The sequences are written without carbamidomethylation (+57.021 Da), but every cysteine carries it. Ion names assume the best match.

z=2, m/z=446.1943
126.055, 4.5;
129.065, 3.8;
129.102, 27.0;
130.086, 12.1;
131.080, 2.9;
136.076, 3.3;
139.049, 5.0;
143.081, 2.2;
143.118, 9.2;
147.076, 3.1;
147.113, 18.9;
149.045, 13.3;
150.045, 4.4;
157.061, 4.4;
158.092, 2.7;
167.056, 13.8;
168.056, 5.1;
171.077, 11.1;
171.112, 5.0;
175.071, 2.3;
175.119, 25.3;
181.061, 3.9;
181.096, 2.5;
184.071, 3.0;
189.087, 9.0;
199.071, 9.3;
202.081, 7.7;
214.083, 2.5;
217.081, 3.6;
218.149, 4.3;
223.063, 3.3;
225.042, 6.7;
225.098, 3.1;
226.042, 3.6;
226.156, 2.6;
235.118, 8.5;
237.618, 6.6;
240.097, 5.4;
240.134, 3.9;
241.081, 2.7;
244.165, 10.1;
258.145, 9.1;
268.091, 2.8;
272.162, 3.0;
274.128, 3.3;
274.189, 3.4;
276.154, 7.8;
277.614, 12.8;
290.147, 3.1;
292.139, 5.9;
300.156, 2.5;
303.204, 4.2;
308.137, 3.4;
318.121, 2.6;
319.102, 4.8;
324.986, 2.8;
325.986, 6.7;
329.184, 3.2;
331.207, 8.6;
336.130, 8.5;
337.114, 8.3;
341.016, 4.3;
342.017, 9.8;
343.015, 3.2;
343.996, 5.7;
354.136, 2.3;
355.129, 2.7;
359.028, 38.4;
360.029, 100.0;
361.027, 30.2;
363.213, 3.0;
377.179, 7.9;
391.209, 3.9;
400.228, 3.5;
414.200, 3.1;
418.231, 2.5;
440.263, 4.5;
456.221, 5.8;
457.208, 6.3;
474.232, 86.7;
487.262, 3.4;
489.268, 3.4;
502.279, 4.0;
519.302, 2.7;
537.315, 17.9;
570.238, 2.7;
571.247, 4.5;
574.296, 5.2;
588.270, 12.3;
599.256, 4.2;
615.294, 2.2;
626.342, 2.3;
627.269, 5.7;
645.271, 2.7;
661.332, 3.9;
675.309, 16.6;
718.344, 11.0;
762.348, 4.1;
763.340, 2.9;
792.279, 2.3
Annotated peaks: 158.092 (y1-17), 175.119 (y1), 189.087 (a2), 199.071 (b2-18), 217.081 (b2), 237.618 (y4^2), 290.147 (y2), 377.179 (y3), 456.221 (y4-18), 457.208 (y4-17), 474.232 (y4), 571.247 (y5-17), 588.270 (y5), 675.309 (y6), 762.348 (y7)
Possible sequences:
  ESSNPSDR [0.99]
Modified residues: none
Chemical formula: C33H54N12O17
Monoisotopic mass: 890.3730 Da
Mass error: +1.2 ppm
Explained intensity: 25%
Species: Homo sapiens
Order taken from the database: none

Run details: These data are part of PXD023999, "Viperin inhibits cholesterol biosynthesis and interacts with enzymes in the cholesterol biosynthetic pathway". The sample was sourced from Homo sapiens. Conditions of this sample: strain: HEK293T; material: cells; genotype: 3x-FLAG-viperin overexpression; treatment: anti-FLAG pull-down; extract: anti-FLAG immunoprecipitation. Proteins were digested with trypsin. Which instrument and fragmentation? Orbitrap Fusion and HCD.